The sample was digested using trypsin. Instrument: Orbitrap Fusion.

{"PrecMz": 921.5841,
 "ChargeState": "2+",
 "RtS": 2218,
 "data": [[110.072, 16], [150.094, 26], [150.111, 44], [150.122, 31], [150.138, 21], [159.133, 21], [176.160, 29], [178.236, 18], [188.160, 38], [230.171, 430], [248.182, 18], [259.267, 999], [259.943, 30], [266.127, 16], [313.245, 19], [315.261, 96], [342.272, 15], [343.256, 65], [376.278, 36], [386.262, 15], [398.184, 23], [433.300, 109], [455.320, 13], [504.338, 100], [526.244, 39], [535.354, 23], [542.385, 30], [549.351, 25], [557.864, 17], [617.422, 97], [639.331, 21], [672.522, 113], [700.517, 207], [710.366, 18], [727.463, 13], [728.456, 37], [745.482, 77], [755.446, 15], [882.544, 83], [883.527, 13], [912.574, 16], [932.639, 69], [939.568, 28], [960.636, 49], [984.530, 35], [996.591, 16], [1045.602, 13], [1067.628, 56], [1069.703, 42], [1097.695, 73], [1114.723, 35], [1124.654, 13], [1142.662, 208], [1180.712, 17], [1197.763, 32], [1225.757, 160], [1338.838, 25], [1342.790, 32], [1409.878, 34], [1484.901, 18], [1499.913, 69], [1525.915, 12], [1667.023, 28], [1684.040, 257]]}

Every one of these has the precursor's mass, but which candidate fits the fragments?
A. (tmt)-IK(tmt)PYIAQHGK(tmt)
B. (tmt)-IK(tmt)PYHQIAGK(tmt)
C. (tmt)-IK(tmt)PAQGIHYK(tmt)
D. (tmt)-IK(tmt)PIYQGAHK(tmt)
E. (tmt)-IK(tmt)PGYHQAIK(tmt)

B: (tmt)-IK(tmt)PYHQIAGK(tmt). Matched b and y ion counts: 10 for A, 17 for B, 6 for C, 6 for D and 6 for E.

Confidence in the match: 99%
Matched peaks: 376.278 -> y_1, 433.300 -> y_2, 504.338 -> y_3, 617.422 -> y_4, 745.482 -> y_5, 882.544 -> y_6, 1045.602 -> y_7, 1142.662 -> y_8, 1499.913 -> y_9, 343.256 -> b_1, 700.517 -> b_2, 960.636 -> b_4, 1097.695 -> b_5, 549.351 -> b_5(2+), 1225.757 -> b_6, 1338.838 -> b_7, 1409.878 -> b_8, 728.456 -> y_5-NH3, 315.261 -> a_1, 672.522 -> a_2, 932.639 -> a_4, 1069.703 -> a_5, 1197.763 -> a_6, 398.184 -> PYH internal, 526.244 -> PYHQ internal, 639.331 -> PYHQI internal, 710.366 -> PYHQIA internal, 755.446 -> K(tmt)PYH internal, 110.072 -> imm. H, 230.171 -> intact tag